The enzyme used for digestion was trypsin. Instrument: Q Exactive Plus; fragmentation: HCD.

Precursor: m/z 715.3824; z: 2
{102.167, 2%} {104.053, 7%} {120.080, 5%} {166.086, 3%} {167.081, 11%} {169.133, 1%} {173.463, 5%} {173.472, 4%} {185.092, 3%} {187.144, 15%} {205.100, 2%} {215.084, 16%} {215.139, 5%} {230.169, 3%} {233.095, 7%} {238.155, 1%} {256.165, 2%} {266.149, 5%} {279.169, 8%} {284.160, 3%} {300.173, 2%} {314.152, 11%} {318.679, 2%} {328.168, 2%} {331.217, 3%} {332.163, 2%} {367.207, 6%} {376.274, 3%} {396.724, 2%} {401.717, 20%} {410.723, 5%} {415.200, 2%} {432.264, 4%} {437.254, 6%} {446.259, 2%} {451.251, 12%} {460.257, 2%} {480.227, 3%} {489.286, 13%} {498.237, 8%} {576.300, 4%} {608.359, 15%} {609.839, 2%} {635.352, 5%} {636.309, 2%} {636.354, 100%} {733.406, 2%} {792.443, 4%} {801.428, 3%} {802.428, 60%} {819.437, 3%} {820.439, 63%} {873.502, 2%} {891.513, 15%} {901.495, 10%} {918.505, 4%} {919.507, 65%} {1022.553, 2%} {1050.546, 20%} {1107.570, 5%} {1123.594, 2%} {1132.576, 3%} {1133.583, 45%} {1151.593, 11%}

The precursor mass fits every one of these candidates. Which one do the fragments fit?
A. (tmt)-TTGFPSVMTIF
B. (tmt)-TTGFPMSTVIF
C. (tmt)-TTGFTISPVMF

Answer: A
How many b and y ions does each candidate match? 11 for A, 8 for B and 5 for C.

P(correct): 99%
Peak identities: imm. M = 104.053 | imm. F = 120.080 | y1 = 166.086 | int. PS-H2O = 167.081 | int. PS = 185.092 | int. TI-CO = 187.144 | int. MT-CO = 205.100 | int. MT-H2O = 215.084 | int. TI = 215.139 | intact tag = 230.169 | int. MT = 233.095 | int. PSV-H2O = 266.149 | y2 = 279.169 | int. PSV = 284.160 | int. VMT-H2O = 314.152 | b1 = 331.217 | int. VMT = 332.163 | int. PSVM = 415.200 | b2 = 432.264 | b3 = 489.286 | a4 = 608.359 | b4 = 636.354 | b5 = 733.406 | a6 = 792.443 | b6-H2O = 802.428 | b6 = 820.439 | a7 = 891.513 | b7-H2O = 901.495 | b7 = 919.507 | a8 = 1022.553 | b8 = 1050.546 | a9 = 1123.594 | b9-H2O = 1133.583 | b9 = 1151.593